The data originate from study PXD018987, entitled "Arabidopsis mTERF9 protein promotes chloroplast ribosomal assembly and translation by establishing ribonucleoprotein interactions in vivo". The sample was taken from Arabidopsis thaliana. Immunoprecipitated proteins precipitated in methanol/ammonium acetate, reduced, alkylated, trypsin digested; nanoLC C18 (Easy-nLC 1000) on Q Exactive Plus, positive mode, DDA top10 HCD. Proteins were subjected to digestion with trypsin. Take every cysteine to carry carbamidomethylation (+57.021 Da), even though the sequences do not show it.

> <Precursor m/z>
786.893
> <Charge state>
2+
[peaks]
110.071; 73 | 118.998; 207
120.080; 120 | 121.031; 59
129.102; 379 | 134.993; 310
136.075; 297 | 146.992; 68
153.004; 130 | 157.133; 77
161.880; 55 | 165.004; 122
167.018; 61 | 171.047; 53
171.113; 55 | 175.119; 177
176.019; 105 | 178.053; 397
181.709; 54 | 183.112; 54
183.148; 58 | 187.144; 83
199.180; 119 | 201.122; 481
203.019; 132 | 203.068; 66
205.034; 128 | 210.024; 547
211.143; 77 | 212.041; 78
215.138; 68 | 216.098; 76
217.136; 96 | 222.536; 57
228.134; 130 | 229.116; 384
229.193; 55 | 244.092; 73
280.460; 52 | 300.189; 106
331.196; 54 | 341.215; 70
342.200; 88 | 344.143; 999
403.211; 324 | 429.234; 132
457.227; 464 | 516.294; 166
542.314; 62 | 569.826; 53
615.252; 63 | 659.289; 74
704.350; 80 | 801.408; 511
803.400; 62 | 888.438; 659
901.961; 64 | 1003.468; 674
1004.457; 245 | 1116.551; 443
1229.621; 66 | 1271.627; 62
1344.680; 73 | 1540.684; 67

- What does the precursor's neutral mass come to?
  1571.771 Da, the result of (m/z minus 1.00728) times 2.

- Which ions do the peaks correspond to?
  y1 +R 175.119, y3 +PM 403.211, y4 +L 516.294, y6 +GM 704.350, y7 +P 801.408, y8 +S 888.438, y9 +D 1003.468, y10 +L 1116.551, y11 +L 1229.621, b2 +DL 229.116, b3 +D 344.143, b4 +L 457.227, a2 201.122, a4 429.234, internal LP-CO 183.148, internal LP 211.143, internal LDL 342.200

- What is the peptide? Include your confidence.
  DLDLLDSPGMLPMR
ID confidence: confident, 99%

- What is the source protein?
  DAR GTPase 3, chloroplastic (DGP3, Q8H1F6), residues 259 to 272; it is shared, with other genes numbering 1.

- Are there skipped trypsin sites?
  Zero.